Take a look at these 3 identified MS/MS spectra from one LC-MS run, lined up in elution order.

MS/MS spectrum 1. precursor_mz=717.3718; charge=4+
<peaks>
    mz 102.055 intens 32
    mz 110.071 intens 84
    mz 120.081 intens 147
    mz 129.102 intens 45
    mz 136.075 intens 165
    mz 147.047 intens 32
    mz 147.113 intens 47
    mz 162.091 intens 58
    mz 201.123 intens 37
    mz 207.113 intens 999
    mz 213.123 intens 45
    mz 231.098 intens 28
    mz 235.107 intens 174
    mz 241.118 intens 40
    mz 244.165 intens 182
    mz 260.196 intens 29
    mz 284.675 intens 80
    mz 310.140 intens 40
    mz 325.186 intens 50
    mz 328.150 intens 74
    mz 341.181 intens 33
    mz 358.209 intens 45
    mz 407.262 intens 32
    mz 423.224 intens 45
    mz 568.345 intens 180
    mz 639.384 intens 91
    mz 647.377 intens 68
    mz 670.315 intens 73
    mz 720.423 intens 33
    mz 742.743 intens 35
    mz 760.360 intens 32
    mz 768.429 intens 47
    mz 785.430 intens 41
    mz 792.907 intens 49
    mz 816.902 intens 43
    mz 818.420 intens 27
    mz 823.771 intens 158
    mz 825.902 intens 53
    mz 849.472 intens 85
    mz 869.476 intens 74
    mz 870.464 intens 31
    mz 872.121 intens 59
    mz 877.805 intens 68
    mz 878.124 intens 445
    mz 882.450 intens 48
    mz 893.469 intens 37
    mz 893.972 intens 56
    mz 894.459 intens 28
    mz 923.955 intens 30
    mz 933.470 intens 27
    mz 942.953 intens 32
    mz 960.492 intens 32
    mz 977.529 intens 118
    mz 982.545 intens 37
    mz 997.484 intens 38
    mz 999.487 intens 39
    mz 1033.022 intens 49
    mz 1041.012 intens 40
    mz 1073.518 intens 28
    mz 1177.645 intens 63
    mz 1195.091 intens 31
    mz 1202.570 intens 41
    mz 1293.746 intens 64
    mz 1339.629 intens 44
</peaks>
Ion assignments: 147.113 (y1 +K) | 244.165 (y2 +P) | 358.209 (y3 +N) | 568.345 (y5 +PL) | 284.675 (y5 2+) | 639.384 (y6 +A) | 768.429 (y7 +E) | 869.476 (y8 +T) | 982.545 (y9 +L) | 1293.746 (y12 +PTL) | 647.377 (y12 2+) | 893.469 (y16 2+) | 1177.645 (y21 2+) | 785.430 (y21 3+) | 823.771 (y22 3+ +N[Deamidated]) | 878.124 (y23 3+ +Y) | 235.107 (b2 +SF) | 942.953 (b16 2+) | 999.487 (b17 2+ +L) | 129.102 (y1-H2O) | 341.181 (y3-NH3) | 1041.012 (b18-H2O 2+) | 207.113 (a2) | 231.098 (internal TE) | 325.186 (internal PLN) | 102.055 (imm E) | 110.071 (imm H) | 120.081 (imm F) | 136.075 (imm Y) | 893.972 (y16 2+ M+1)
Interpretation: SFYN[Deamidated]ELRVAPEEHPTLLTEAPLNPK
Certainty: 0.95
Modified residues: deamidation on N4
Theoretical neutral mass: 2865.4549 Da
Share of listed intensity explained: 70%

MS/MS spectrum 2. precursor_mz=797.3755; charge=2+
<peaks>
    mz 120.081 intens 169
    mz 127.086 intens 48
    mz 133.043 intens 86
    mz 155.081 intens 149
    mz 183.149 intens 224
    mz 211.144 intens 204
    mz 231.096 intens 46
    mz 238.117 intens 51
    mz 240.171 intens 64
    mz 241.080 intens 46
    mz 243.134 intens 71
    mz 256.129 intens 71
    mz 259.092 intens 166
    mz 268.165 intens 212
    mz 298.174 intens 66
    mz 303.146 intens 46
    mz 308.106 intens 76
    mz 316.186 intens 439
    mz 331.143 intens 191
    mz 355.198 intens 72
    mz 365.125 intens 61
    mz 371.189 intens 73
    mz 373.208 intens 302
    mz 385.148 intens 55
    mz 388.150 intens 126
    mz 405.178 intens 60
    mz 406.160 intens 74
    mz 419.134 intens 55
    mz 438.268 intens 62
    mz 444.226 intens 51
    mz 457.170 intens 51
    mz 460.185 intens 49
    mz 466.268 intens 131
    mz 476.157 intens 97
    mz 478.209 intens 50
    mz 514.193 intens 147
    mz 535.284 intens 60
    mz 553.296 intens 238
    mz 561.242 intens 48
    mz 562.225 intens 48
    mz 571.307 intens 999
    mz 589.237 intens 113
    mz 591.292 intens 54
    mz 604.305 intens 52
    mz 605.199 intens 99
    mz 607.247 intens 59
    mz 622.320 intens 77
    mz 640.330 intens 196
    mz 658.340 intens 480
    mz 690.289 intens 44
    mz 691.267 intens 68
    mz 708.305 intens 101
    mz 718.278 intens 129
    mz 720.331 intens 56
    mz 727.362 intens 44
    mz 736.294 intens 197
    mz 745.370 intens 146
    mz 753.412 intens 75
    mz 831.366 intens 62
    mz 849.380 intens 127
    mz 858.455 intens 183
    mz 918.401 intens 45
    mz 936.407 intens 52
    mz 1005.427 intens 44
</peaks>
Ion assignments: 316.186 (y3 +PLS) | 373.208 (y4 +G) | 571.307 (y6 +PT) | 658.340 (y7 +S) | 745.370 (y8 +S) | 858.455 (y9 +L) | 259.092 (b2 +EE) | 406.160 (b3 +F) | 736.294 (b6 +C[Carbamidomethyl]GL) | 849.380 (b7 +L) | 936.407 (b8 +S) | 298.174 (y3-H2O) | 355.198 (y4-H2O) | 553.296 (y6-H2O) | 640.330 (y7-H2O) | 727.362 (y8-H2O) | 241.080 (b2-H2O) | 388.150 (b3-H2O) | 605.199 (b5-H2O) | 718.278 (b6-H2O) | 831.366 (b7-H2O) | 918.401 (b8-H2O) | 1005.427 (b9-H2O) | 231.096 (a2) | 708.305 (a6) | 127.086 (internal GP-CO) | 155.081 (internal GP) | 183.149 (internal PL-CO) | 211.144 (internal PL) | 238.117 (internal PTG-H2O) | 256.129 (internal PTG) | 268.165 (internal GPL) | 308.106 (internal FC[Carbamidomethyl]) | 331.143 (internal C[Carbamidomethyl]GL) | 365.125 (internal FC[Carbamidomethyl]G) | 444.226 (internal C[Carbamidomethyl]GLL) | 466.268 (internal PTGPL) | 478.209 (internal FC[Carbamidomethyl]GL) | 120.081 (imm F) | 133.043 (imm C(cam))
Interpretation: EEFC[Carbamidomethyl]GLLSSPTGPLS
Certainty: 0.99
Modified residues: carbamidomethylation on C4
Theoretical neutral mass: 1592.7392 Da
Share of listed intensity explained: 80%
Source protein: IgGFc-binding protein (FCGBP, Q9Y6R7)

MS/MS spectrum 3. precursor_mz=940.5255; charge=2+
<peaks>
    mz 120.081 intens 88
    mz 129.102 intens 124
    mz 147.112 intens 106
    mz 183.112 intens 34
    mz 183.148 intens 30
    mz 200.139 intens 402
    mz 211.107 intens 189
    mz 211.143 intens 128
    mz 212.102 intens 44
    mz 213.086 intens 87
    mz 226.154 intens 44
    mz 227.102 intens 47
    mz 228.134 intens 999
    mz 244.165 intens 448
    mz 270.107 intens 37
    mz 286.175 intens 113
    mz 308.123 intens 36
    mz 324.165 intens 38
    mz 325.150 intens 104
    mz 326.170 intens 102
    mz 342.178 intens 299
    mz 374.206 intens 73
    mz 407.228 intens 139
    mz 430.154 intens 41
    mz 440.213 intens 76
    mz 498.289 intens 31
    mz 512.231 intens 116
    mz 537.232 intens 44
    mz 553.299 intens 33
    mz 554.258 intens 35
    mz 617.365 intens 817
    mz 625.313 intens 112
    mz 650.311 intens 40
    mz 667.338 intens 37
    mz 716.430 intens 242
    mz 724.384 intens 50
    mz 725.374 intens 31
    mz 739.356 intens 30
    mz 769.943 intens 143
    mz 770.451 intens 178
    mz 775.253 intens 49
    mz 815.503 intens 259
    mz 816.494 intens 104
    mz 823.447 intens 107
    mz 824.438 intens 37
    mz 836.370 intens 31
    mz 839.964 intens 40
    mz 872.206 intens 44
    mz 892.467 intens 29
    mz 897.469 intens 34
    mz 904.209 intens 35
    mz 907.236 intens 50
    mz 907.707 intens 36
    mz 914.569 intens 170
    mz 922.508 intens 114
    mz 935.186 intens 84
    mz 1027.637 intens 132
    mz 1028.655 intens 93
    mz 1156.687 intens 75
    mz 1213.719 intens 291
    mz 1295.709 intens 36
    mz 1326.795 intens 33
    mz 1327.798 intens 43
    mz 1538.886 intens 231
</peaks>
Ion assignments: 147.112 (y1 +K) | 244.165 (y2 +P) | 407.228 (y3 +Y) | 617.365 (y5 +PL) | 716.430 (y6 +V) | 815.503 (y7 +V) | 914.569 (y8 +V) | 1027.637 (y9 +L) | 1156.687 (y10 +E) | 1213.719 (y11 +G) | 1326.795 (y12 +L) | 1538.886 (y14 +PD) | 769.943 (y14 2+) | 228.134 (b2 +NL) | 342.178 (b3 +N) | 554.258 (b5 +PD) | 667.338 (b6 +L) | 129.102 (y1-H2O) | 226.154 (y2-H2O) | 211.107 (b2-NH3) | 324.165 (b3-H2O) | 325.150 (b3-NH3) | 537.232 (b5-NH3) | 650.311 (b6-NH3) | 836.370 (b8-NH3) | 200.139 (a2) | 183.148 (internal PL-CO) | 211.143 (internal PL) | 212.102 (internal NP) | 213.086 (internal PD) | 326.170 (internal PDL) | 374.206 (internal PLY) | 440.213 (internal LNPD) | 512.231 (internal PDLGE) | 770.451 (y14 2+ M+1) | 1327.798 (y12 M+1)
Interpretation: NLNPDLGELVVVPLYPK
Certainty: 0.99
Modified residues: none
Theoretical neutral mass: 1879.0455 Da
Share of listed intensity explained: 80%
Source protein: Putative pre-mRNA-splicing factor ATP-dependent RNA helicase DHX32 (DHX32, Q7L7V1)

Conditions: Sample species: Homo sapiens. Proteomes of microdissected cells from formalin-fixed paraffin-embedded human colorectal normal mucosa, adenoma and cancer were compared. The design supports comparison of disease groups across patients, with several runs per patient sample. Recorded for this sample: material: colorectal tissue, microdissected cells (FFPE); clinical group: normal mucosa. Fragmented using HCD.